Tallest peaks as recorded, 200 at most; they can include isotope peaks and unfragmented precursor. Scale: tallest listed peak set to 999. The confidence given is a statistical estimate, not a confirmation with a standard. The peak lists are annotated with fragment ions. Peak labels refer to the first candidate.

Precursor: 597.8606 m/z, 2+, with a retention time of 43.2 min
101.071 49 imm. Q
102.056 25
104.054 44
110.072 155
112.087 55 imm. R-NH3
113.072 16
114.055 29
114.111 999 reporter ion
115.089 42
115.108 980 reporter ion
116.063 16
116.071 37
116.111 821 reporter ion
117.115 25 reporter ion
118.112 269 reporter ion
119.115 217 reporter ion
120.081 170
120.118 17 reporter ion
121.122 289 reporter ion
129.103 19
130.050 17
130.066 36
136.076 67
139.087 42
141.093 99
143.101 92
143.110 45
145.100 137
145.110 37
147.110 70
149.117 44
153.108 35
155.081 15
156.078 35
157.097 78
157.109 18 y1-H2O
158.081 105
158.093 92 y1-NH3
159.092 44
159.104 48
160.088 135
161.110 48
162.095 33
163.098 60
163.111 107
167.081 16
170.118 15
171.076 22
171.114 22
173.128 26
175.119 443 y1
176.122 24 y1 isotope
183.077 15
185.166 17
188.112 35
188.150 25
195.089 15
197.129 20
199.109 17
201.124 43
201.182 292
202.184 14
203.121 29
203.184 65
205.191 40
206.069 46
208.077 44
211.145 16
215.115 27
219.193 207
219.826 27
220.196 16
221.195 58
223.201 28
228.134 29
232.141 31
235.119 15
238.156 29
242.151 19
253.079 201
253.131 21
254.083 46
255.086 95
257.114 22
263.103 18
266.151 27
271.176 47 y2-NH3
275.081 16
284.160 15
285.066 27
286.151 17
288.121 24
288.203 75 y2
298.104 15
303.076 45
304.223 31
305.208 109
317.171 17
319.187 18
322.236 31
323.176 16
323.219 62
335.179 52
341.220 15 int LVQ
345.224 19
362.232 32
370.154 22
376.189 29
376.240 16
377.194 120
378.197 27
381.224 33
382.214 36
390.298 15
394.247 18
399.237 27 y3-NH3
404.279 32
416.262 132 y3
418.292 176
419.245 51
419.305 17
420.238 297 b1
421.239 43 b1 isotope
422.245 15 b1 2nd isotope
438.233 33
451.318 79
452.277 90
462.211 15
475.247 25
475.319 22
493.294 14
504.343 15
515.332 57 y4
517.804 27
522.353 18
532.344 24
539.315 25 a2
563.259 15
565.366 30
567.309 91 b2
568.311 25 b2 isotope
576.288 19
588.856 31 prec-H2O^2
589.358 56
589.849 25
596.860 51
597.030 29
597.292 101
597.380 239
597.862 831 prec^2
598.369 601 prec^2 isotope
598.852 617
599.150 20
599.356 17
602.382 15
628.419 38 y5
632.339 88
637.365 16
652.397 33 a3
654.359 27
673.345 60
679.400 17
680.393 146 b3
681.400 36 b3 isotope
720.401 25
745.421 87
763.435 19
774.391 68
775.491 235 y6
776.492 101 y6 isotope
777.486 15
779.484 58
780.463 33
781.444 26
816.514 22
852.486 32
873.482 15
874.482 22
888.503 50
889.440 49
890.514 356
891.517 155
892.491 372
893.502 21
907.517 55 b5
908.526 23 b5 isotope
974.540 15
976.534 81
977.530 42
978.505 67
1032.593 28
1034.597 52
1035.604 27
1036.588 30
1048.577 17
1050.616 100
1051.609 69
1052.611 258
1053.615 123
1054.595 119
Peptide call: (itraq8)-DFLVQIR (firm)
Mods: an iTRAQ 8-plex tag on the N-terminus | Elemental formula: C48[13C]7H91N14[15N]O14 | Theoretical neutral mass: 1193.7075 Da | Mass error: -0.7 ppm | Share of listed intensity explained: 44% | Cleavages seen: 6 of 6 | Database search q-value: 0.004 | Source protein: Exportin-1 (C7M84_020464, A0A3R7P5F4) | Position in protein: 734-740 | Protein's organism: Penaeus vannamei | Observed mass: 1193.707 Da
Probable co-eluting peptide: (itraq8)-FISEAIGR (2+), giving y2 232.14, y3 345.22, b2 565.37, y6 632.34, y7 745.42, b4 781.44

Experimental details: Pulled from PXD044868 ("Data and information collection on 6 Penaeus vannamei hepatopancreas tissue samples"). Source organism: Penaeus vannamei. Recorded for this sample: material: hepatopancreas; treatment: white spot syndrome virus infection; time: 12 h post infection. Digestion was done with trypsin. Analysis was carried out on Q Exactive HF.